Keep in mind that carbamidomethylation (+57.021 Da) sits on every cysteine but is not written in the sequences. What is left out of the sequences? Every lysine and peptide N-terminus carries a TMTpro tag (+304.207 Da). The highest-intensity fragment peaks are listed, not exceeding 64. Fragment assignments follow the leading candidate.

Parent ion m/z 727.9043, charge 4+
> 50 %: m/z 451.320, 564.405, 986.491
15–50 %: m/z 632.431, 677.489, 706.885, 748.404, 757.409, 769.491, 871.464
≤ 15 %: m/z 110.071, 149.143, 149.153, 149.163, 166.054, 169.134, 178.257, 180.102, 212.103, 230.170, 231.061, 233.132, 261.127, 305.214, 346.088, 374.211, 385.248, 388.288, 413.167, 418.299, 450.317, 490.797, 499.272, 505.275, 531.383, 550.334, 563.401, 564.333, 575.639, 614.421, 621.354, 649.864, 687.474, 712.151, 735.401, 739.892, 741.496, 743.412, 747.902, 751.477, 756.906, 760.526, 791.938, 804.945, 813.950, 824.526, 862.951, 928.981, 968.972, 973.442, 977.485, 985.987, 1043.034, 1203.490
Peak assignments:
451.320 → y_1
564.405 → y_2
986.491 → b_15++
677.489 → y_3
769.491 → b_4
871.464 → b_13++
748.404 → b_11-H2O++
757.409 → b_11++
706.885 → b_10++
632.431 → b_3
621.354 → b_8++
813.950 → b_12++
233.132 → internal-IM[Oxidation]-CO
649.864 → b_9++
346.088 → internal-DN[Deamidated]D
804.945 → b_12-H2O++
760.526 → y_4-CH4SO
977.485 → b_15-H2O++
418.299 → b_1
741.496 → a_4
261.127 → internal-IM[Oxidation]
862.951 → b_13-NH3++
490.797 → b_6++
824.526 → y_4
531.383 → b_2
374.211 → internal-IM[Oxidation]L
110.071 → immonium H
564.333 → b_7++
1043.034 → b_16++
212.103 → internal-PN
231.061 → internal-DN[Deamidated]
751.477 → b_4-H2O
305.214 → tag ion
928.981 → b_14++
614.421 → b_3-H2O
385.248 → b_4++
Putative peptide: IITHPNFNGNTLDN[Deamidated]DIM[Oxidation]LIK (70%); else IITHPNFNGNTLDNDIM[Oxidation]LIK via the M+1 peak (20%)

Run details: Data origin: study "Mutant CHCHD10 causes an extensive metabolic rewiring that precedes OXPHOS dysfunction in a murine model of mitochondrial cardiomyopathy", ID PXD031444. The specimen is from Mus musculus. Recorded for this sample: material: heart. The proteins underwent trypsin digestion. MS instrument: Orbitrap Fusion Lumos | fragmentation: HCD.